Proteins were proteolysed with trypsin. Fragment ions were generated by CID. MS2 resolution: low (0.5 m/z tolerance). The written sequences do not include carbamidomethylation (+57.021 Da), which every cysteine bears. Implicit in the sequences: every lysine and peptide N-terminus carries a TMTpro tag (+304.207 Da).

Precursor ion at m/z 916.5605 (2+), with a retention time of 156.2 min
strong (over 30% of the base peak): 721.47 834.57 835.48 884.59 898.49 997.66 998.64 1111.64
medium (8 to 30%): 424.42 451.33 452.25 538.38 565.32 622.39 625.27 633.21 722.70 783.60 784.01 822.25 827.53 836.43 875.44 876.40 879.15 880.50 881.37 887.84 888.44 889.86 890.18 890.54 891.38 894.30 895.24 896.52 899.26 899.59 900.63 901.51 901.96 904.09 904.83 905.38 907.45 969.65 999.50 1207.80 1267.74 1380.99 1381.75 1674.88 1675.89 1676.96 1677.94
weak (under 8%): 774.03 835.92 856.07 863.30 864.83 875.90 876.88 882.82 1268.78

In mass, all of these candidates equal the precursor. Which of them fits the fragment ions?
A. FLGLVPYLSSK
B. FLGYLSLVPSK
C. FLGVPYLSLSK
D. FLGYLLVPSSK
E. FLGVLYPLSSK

E, sequence FLGVLYPLSSK. Matches (b and y ions) = 13 for A, 10 for B, 10 for C, 12 for D and 16 for E.

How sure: 99%
Assigned peaks: y1 451.33, y2 538.38, y3 625.27, y5 835.48, y6 998.64, y7 1111.64, y9 1267.74, y10 1380.99, b1 452.25, b2 565.32, b3 622.39, b4 721.47, b5 834.57, b6 997.66, b8 1207.80, b10 1381.75, a1 424.42, a6 969.65, p-18(2+) 907.45, y6 iso1 999.50, y9 iso1 1268.78